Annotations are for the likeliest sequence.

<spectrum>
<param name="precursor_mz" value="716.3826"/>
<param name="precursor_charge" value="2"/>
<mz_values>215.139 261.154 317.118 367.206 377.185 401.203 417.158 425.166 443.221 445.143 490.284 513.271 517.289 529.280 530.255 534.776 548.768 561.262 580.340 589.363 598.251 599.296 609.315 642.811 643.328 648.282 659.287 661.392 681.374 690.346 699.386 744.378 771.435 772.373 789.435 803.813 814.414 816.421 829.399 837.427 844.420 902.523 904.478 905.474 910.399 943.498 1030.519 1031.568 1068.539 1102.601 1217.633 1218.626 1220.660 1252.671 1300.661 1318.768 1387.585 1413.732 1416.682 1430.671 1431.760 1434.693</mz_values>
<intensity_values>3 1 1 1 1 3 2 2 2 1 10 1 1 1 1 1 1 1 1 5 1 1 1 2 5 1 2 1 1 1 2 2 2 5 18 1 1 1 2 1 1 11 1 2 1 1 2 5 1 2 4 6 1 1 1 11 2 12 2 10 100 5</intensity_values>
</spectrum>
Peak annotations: 215.139 b2 | 401.203 b4 | 490.284 y3 | 530.255 b5 | 589.363 y4 | 609.315 y10^2 | 643.328 b6 | 744.378 a7 | 771.435 y6-H2O | 772.373 b7 | 789.435 y6 | 902.523 y7 | 1031.568 y8 | 1102.601 y9 | 1217.633 y10 | 1300.661 y11-H2O | 1431.760 parent
Sequence: ITDAELEAVK[hydroxyisobutyryl]EK (85%) / another sequence or form (15%)
Modifications: hydroxyisobutyrylation on K10
Elemental formula: C62H106N14O24
Precursor error: +0.1 ppm
Observed mass: 1430.751 Da
Residues whose order the peaks leave open: I1-T2, K10-K12

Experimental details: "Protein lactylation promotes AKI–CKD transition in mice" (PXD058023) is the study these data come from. The biological source of the sample is Mus musculus. Sample conditions: material: kidney. The enzyme used for digestion was trypsin. MS instrument: timsTOF Pro. Fragment peaks have been charge-reduced to 1+ wherever their charge could be determined.